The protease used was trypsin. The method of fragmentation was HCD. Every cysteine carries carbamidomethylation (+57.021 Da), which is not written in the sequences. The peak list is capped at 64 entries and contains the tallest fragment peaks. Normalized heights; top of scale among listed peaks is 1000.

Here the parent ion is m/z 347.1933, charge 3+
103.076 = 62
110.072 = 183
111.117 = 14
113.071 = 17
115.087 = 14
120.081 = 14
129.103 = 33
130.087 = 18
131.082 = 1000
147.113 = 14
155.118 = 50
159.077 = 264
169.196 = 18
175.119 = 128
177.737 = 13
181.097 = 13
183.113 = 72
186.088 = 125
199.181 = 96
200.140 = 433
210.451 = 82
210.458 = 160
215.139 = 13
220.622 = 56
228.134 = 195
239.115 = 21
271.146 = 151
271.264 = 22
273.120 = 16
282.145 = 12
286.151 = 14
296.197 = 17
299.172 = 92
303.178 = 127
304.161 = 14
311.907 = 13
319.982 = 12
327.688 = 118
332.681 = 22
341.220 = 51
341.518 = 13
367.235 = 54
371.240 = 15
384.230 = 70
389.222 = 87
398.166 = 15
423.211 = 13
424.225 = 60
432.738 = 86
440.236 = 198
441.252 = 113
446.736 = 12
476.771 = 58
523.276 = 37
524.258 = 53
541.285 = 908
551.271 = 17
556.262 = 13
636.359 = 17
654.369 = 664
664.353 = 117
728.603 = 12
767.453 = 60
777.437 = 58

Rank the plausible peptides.
SANLITHQR
Probability correct: 99%
Could also be: none

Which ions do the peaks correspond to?
imm. H (110.072), a2 (131.082), b2 (159.077), y1 (175.119), internal-AN (186.088), internal-NL-CO (200.140), internal-IT (215.139), y3++ (220.622), internal-NL (228.134), internal-TH (239.115), y4++ (271.146), b3 (273.120), y2-NH3 (286.151), internal-ANL (299.172), y2 (303.178), y5++ (327.688), internal-NLI (341.220), p-NH3+++ (341.518), y6++ (384.230), y3-NH3 (423.211), b8-H2O++ (424.225), y7-NH3++ (432.738), y3 (440.236), y7++ (441.252), y8++ (476.771), y4-H2O (523.276), y4-NH3 (524.258), y4 (541.285), y5-H2O (636.359), y5 (654.369), y6 (767.453)